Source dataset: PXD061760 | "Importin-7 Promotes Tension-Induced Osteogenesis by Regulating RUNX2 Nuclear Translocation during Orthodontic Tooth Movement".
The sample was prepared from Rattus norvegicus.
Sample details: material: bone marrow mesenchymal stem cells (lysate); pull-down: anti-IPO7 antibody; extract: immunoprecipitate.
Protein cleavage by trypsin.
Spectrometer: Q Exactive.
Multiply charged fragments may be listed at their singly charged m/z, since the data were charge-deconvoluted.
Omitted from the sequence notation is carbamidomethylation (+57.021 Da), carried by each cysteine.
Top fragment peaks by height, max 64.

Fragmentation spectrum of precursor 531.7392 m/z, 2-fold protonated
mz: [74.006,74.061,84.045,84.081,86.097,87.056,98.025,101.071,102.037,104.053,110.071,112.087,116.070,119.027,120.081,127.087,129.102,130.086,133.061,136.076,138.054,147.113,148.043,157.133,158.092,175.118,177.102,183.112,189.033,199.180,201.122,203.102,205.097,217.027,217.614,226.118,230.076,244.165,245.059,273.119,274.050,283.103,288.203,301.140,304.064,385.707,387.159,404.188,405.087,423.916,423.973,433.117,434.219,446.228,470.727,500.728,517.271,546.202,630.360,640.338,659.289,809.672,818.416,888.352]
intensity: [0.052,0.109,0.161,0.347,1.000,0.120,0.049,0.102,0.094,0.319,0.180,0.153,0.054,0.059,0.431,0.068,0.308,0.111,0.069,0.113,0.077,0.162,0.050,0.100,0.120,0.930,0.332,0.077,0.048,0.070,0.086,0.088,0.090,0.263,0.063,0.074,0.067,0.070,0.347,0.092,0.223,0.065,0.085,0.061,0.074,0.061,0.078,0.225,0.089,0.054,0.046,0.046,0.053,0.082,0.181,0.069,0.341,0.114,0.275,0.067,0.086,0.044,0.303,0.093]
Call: M(+15.99)N(-17.03)GMLLNDR
Probability: 0.90
Lower-ranked matches: n/a
Modified residues: oxidation on M1 and ammonia loss on N2 | Molecular formula: C42H71N13O15S2 | Calculated monoisotopic mass: 1061.4634 Da | Share of listed intensity explained: 47% | Backbone bonds with an ion: 5 of 8 | Precursor neutral mass: 1061.464 Da | Stretches of unproven order: M1-N2, G3-M4, N7-D8
Ions assigned: 175.118 [y_1+], 404.188 [y_3+], 517.271 [y_4+], 630.360 [y_5+], 818.416 [y_7+], 245.059 [b_2+], 433.117 [b_4+], 546.202 [b_5+], 659.289 [b_6+], 888.352 [b_8+], 158.092 [y_1-NH3+], 273.119 [y_2-NH3+], 387.159 [y_3-NH3+], 230.076 [internal ND], 86.097 [Imm-L/I], 87.056 [Imm-N], 104.053 [Imm-M], 112.087 [Imm-R-NH3]